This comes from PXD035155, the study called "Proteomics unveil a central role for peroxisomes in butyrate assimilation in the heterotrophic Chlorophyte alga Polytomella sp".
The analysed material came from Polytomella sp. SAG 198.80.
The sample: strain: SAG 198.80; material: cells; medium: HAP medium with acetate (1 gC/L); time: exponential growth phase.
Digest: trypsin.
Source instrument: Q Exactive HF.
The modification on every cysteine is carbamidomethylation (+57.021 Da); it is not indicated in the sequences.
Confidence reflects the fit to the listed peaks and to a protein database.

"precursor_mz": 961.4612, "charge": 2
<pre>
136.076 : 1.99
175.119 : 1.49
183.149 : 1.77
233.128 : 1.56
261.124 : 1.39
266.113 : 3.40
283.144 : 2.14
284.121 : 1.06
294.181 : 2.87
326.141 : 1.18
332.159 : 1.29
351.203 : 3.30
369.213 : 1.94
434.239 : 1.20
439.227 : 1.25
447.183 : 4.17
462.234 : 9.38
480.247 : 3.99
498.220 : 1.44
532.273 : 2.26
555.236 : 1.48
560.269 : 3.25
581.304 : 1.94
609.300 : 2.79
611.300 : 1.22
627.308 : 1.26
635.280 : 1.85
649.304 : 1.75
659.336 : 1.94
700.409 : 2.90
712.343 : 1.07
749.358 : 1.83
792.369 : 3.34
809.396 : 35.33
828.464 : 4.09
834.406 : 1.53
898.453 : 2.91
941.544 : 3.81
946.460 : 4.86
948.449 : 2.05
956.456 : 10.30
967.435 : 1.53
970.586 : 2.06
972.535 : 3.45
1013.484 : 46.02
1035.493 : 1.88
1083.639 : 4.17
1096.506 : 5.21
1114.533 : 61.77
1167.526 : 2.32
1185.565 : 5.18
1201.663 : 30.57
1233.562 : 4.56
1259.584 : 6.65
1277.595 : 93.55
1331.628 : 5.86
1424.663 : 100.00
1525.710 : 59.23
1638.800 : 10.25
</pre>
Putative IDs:
1) EGPLTFYTGFPTYCIR [0.99]
Modified residues: only the fixed ones
Formula: C90H128N20O25S
Precursor error: -0.1 ppm
Bonds covered: 11 of 15
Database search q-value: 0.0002
Residues the ladder does not order: E1-P3, Y13-I15
Peaks accounted for: imm Y at 136.076; y1+ at 175.119; b3-H2O+ at 266.113; b3+ at 284.121; internal GPLT at 369.213; b5-H2O+ at 480.247; y4+ at 611.300; b6-H2O+ at 627.308; internal PTYCI at 635.280; y5+ at 712.343; y6-NH3+ at 792.369; y6+ at 809.396; b9-H2O+ at 948.449; y7+ at 956.456; y8+ at 1013.484; y9+ at 1114.533; y10-H2O+ at 1259.584; y10+ at 1277.595; y11+ at 1424.663; y12+ at 1525.710; y13+ at 1638.800